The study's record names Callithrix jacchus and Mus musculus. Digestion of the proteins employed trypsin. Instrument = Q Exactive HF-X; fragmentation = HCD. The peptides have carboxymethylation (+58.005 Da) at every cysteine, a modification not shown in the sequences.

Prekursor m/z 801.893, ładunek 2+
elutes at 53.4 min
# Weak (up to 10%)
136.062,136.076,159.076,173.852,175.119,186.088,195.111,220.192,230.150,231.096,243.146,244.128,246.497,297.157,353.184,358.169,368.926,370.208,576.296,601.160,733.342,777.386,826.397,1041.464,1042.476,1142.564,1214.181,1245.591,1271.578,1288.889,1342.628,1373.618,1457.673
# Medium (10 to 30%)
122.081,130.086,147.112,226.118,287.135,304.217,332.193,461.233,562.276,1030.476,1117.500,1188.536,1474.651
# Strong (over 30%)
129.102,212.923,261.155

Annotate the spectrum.
* 147.112 = y1 +K
* 261.155 = y2 +N
* 332.193 = y3 +A
* 461.233 = y4 +E
* 562.276 = y5 +T
* 826.397 = y7 +TY
* 1030.476 = y9 +GF
* 1117.500 = y10 +S
* 1188.536 = y11 +A
* 1373.618 = y13 +GQ
* 230.150 = b2 +KT
* 777.386 = b8
* 1142.564 = b11 +TYT
* 1271.578 = b12 +E
* 1342.628 = b13 +A
* 129.102 = y1-18
* 130.086 = y1-17
* 243.146 = y2-18
* 244.128 = y2-17
* 1457.673 = y14-17
* 287.135 = internal TGQ
* 358.169 = internal TGQA
* 136.076 = imm. Y

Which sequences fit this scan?
KTGQASGFTYTEANK 99%

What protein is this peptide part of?
Cytochrome c (CYCS, F7AI40, Callithrix jacchus), residues 40 to 54 (other genes whose proteins hold it: 2).

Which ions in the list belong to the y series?
y1, y2, y3, y4, y5, y7, y9, y10, y11 and y13.

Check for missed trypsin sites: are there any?
The number of missed sites is 1: after K1.